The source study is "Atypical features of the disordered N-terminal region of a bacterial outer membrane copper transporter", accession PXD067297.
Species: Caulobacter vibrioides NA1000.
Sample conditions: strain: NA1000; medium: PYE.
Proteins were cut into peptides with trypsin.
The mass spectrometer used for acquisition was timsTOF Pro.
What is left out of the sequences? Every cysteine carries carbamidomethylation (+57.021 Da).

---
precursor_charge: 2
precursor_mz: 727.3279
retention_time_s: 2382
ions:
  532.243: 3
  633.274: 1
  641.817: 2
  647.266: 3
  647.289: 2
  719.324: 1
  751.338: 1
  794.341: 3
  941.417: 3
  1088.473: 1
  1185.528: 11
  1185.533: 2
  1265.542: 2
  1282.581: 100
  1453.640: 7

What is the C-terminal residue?
Arginine, written R.

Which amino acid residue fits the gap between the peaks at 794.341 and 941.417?
A residue mass of 147.068, that of phenylalanine (F), matches the observed gap of 147.076.

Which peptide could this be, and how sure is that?
GNPPFFFDQNDR
ID confidence: 99%

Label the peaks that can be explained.
1282.581 is y10 | 1453.640 is precursor | 941.417 is y7 | 794.341 is y6 | 647.266 is y5 | 532.243 is y4 | 1265.542 is y10-NH3 | 1185.533 is y9 | 1088.473 is y8 | 751.338 is int(PPFFFD) | 633.274 is y10-NH3^2

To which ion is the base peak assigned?
m/z: 1282.581 | Ion: y10 | Description: the last 10 residues (PPFFFDQNDR), charge 1+

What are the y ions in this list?
y4, y5, y6, y7, y8, y9 and y10.

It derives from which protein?
Ferrichrome-iron receptor (CCNA_01856, A0A0H3C999), residues 439 to 450.